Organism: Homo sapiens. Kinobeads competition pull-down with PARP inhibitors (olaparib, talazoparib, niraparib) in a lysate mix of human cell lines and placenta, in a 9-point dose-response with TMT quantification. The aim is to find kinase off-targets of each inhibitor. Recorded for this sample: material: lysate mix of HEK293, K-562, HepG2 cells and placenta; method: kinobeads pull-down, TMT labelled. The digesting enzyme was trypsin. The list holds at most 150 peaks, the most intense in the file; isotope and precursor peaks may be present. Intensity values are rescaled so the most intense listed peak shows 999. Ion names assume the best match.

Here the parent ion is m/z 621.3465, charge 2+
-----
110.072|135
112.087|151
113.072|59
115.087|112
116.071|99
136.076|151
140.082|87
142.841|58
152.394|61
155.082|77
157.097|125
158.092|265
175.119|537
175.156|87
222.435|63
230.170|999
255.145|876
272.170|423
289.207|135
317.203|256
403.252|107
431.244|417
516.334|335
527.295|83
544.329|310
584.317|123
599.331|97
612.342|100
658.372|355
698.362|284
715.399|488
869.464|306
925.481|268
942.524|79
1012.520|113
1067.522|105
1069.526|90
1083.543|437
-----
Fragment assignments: 175.119 is y1 | 272.170 is y2 | 527.295 is y5 | 584.317 is y6 | 698.362 is y7 | 925.481 is y9 | 317.203 is b1 | 431.244 is b2 | 544.329 is b3 | 658.372 is b4 | 715.399 is b5 | 869.464 is b7 | 158.092 is y1-NH3 | 255.145 is y2-NH3 | 289.207 is a1 | 403.252 is a2 | 516.334 is a3 | 612.342 is parent-H2O^2 | 155.082 is int. GP | 112.087 is imm. R-NH3 | 230.170 is tag ion
Sequence: [TMT6plex]-SNINGPGTPR 99%
Chemical formula: C49[13C]4H89N16[15N]O17
Monoisotopic mass: 1240.6727 Da
Mass error: +4.6 ppm
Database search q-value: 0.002